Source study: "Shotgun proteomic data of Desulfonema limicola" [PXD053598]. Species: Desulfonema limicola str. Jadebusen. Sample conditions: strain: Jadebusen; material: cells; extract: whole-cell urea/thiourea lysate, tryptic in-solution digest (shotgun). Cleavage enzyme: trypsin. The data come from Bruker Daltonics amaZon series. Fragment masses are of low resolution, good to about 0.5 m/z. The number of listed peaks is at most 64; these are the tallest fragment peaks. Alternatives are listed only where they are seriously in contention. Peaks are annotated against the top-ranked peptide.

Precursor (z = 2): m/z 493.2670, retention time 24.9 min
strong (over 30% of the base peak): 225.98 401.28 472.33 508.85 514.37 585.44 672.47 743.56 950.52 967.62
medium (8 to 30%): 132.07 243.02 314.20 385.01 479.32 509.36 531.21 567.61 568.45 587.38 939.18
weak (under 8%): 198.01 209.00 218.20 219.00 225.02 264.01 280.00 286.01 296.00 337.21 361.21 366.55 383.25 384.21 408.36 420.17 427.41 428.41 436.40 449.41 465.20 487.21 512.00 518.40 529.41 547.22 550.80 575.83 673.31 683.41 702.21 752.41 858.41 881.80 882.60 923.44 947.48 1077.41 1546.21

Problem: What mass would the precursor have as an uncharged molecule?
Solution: 984.519 Da, where the mass equals 2 times (m/z − 1.00728).

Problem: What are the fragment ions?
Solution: 472.33 -> y4, 585.44 -> y5, 672.47 -> y6, 743.56 -> y7, 436.40 -> y8++, 243.02 -> b2, 314.20 -> b3, 514.37 -> b5, 427.41 -> y8-H2O++, 401.28 -> y3 or b4, 568.45 -> y5-NH3 or b6-NH3, 673.31 -> y6 iso1

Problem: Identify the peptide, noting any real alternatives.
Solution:
- NQASIAPER (99%)

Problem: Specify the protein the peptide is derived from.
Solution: Chaperone protein, DnaK-like (dnl_45070, A0A975GI14), residues 55 to 63.